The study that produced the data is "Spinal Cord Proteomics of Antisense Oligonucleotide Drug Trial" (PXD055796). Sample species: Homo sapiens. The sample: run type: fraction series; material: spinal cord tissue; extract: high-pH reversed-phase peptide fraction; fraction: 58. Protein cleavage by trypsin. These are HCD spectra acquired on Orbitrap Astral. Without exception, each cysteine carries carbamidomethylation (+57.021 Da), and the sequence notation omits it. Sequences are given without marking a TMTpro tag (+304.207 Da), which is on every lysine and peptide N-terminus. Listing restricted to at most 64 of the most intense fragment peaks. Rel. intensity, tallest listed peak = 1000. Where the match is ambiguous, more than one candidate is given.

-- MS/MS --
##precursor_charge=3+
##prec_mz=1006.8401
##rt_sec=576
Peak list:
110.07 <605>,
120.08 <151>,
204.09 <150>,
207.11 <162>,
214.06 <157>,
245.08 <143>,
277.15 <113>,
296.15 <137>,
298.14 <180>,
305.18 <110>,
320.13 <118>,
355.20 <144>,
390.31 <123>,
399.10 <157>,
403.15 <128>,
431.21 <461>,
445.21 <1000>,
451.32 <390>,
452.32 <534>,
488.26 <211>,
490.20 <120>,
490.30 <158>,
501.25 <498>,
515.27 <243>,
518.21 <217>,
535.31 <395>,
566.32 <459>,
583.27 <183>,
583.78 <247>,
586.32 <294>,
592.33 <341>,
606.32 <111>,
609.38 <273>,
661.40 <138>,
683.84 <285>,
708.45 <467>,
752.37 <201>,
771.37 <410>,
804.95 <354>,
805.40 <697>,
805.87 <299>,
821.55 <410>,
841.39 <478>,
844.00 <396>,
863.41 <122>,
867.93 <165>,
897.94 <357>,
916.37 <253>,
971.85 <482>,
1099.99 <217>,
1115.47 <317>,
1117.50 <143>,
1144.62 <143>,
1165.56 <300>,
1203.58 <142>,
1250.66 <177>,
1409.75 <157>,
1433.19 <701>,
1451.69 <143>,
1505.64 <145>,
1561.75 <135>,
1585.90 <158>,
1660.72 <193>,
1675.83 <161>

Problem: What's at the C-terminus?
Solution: K = lysine.

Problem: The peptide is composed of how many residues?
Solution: Its length is 21 residues.

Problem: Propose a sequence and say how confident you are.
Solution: TEGCHIYLSEDALDCEIVSAK
Conf.: near certain

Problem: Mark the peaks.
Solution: 110.07 (immonium H) | 403.15 (int. SEDA) | 445.21 (b5²⁺) | 451.32 (y1) | 535.31 (b2) | 592.33 (b3) | 609.38 (y3) | 708.45 (y4) | 752.37 (b4) | 821.55 (y5) | 1165.56 (b7) | 1409.75 (y10)

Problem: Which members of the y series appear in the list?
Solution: y1, y3, y4, y5 and y10.

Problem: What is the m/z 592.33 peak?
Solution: mz=592.33; ion=b3; description=the first 3 residues (TEG), charge 1+